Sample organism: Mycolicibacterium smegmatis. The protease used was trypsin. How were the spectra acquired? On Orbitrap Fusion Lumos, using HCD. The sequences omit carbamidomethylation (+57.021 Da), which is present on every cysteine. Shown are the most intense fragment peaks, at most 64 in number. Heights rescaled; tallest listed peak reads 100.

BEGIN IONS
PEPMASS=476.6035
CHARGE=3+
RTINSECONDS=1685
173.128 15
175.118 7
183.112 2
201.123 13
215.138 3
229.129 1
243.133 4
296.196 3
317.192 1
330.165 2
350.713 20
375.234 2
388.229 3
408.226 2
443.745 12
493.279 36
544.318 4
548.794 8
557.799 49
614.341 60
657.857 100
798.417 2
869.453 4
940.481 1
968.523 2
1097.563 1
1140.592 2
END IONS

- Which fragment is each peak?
  175.12 is y1 +R, 317.19 is y3 +AA, 388.23 is y4 +A, 544.32 is y6 +GV, 350.71 is y7^2+ +R, 408.23 is y8^2+ +D, 443.75 is y9^2+ +A, 493.28 is y10^2+ +V, 557.80 is y11^2+ +E, 614.34 is y12^2+ +I, 657.86 is y13^2+ +S, 201.12 is b2 +IS, 229.13 is y2-17, 798.42 is y8-17, 869.45 is y9-17, 968.52 is y10-17, 1097.56 is y11-17, 548.79 is y11-18^2+, 183.11 is b2-18, 296.20 is b3-18, 173.13 is a2, 215.14 is internal IE-28, 243.13 is internal IE, 330.17 is internal SIE

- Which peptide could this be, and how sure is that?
  ISIEVADRGVAAAR
Conf.: 0.99
Lower-ranked matches: n/a

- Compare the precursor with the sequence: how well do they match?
  We calculate m/z 476.6037, so the error is -0.4 ppm.

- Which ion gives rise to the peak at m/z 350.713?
  At m/z 350.713: y7^2+, corresponding to the last 7 residues (RGVAAAR), charge 2+.

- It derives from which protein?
  Glycerol-3-phosphate dehydrogenase (MSMEG_6761, A0R730), residues 496 to 509; the same sequence is also encoded elsewhere (other genes: 1).